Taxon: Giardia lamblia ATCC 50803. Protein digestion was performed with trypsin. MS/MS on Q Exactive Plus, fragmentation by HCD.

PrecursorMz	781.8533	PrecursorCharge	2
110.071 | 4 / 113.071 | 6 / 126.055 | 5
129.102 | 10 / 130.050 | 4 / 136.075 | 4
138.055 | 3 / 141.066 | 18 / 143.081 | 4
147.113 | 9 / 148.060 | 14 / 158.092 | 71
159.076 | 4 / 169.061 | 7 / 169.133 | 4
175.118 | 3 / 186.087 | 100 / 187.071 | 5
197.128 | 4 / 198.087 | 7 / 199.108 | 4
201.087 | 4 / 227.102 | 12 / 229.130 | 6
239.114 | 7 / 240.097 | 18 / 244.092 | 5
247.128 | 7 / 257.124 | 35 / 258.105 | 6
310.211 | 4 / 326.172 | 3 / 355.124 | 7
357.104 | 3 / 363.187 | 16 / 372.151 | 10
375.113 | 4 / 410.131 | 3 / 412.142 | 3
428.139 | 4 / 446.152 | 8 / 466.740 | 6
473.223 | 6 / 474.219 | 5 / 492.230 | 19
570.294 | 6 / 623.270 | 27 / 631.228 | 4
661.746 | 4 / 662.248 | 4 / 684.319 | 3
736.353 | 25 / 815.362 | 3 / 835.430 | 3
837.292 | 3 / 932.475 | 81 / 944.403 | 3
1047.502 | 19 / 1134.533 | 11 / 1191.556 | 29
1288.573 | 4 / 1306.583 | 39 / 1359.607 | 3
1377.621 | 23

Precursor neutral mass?
The m/z less the proton mass (1.00728), all multiplied by 2, is 1561.692 Da.

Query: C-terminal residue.
K (lysine).

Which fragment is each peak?
b2+ 186.087, y8+ 932.475, a2+ 158.092, y12+ 1306.583, b3+ 257.124, y11+ 1191.556, y5+ 623.270, y6+ 736.353, y13+ 1377.621, y9+ 1047.502, y4+ 492.230, b3-NH3+ 240.097, y3+ 363.187, y10+ 1134.533, y1-H2O+ 129.102, b4+ 372.151, y1+ 147.113, b3-H2O+ 239.114, b2-NH3+ 169.061, b4-NH3+ 355.124, y8++ 466.740, int(PVLME) 570.294, a3+ 229.130, int(ADG) 244.092, y4-H2O+ 474.219, int(AD) 187.071, int(PV-CO) 169.133, b7+ 631.228, int(DGSD) 375.113, int(AD-CO) 159.076, int(PV) 197.128, y12-H2O+ 1288.573, int(PVL) 310.211, int(AA) 143.081, y7+ 835.430, y13-H2O+ 1359.607, b5-NH3+ 412.142

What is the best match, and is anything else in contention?
NAADGSDPVLMESEK
Assignment confidence: almost certain, 99%

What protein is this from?
Uncharacterized protein (GL50803_0094463, A8BAA3, Giardia intestinalis), residues 215 to 229.

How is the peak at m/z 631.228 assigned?
The signal at m/z 631.228 is annotated b7+: the first 7 residues (NAADGSD), charge 1+.

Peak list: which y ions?
y1, y3, y4, y5, y6, y7, y8, y9, y10, y11, y12 and y13.

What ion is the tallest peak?
m/z 186.087 is assigned as b2+, that is, the first 2 residues (NA), charge 1+.